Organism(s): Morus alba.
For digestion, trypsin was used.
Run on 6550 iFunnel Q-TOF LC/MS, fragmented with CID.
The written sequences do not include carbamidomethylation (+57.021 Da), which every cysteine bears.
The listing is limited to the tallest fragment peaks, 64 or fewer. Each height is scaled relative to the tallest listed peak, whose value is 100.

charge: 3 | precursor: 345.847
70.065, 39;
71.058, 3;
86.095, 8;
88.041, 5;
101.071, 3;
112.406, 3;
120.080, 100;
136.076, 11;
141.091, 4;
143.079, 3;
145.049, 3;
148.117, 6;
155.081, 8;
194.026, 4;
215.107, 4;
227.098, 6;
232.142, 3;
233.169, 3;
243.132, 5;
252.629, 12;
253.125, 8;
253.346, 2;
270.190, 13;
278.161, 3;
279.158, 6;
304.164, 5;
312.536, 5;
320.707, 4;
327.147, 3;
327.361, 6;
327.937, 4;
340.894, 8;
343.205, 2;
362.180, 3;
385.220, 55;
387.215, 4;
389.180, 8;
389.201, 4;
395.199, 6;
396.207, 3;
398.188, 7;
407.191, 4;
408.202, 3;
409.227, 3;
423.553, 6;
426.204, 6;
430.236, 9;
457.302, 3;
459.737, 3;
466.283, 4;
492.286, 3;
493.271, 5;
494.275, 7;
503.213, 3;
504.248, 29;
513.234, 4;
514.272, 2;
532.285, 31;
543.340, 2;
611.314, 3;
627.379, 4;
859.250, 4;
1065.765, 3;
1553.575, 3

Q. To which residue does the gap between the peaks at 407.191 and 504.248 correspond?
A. Gap: 97.057 | Match: proline (P) | Residue mass: 97.053

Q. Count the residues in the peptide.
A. Number of residues: 8.

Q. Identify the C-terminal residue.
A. That is lysine (K).

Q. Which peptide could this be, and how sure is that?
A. RLDFPEMK
Confidence: 0.85
Other candidates: anything else 0.15

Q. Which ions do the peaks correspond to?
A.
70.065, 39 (imm(P));
71.058, 3 (?);
86.095, 8 (imm(L/I));
88.041, 5 (?);
101.071, 3 (?);
112.406, 3 (?);
120.080, 100 (imm(F));
136.076, 11 (?);
141.091, 4 (?);
143.079, 3 (?);
145.049, 3 (?);
148.117, 6 (?);
155.081, 8 (?);
194.026, 4 (?);
215.107, 4 (?);
227.098, 6 (?);
232.142, 3 (?);
233.169, 3 (?);
243.132, 5 (?);
252.629, 12 (y4++);
253.125, 8 (?);
253.346, 2 (?);
270.190, 13 (b2);
278.161, 3 (?);
279.158, 6 (?);
304.164, 5 (?);
312.536, 5 (?);
320.707, 4 (?);
327.147, 3 (?);
327.361, 6 (?);
327.937, 4 (?);
340.894, 8 (?);
343.205, 2 (?);
362.180, 3 (?);
385.220, 55 (b3);
387.215, 4 (?);
389.180, 8 (y3-H2O);
389.201, 4 (?);
395.199, 6 (?);
396.207, 3 (?);
398.188, 7 (?);
407.191, 4 (y3);
408.202, 3 (?);
409.227, 3 (?);
423.553, 6 (?);
426.204, 6 (?);
430.236, 9 (?);
457.302, 3 (?);
459.737, 3 (?);
466.283, 4 (?);
492.286, 3 (?);
493.271, 5 (?);
494.275, 7 (?);
503.213, 3 (?);
504.248, 29 (y4);
513.234, 4 (?);
514.272, 2 (b4-H2O);
532.285, 31 (b4);
543.340, 2 (?);
611.314, 3 (?);
627.379, 4 (?);
859.250, 4 (?);
1065.765, 3 (?);
1553.575, 3 (?)

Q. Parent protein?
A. Lactoylglutathione lyase (L484_020618, W9SXH6, Morus notabilis), residues 107 to 114.

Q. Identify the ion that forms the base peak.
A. Assignment for m/z 120.080: imm(F), i.e. the immonium ion of phenylalanine.

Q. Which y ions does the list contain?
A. y3 and y4.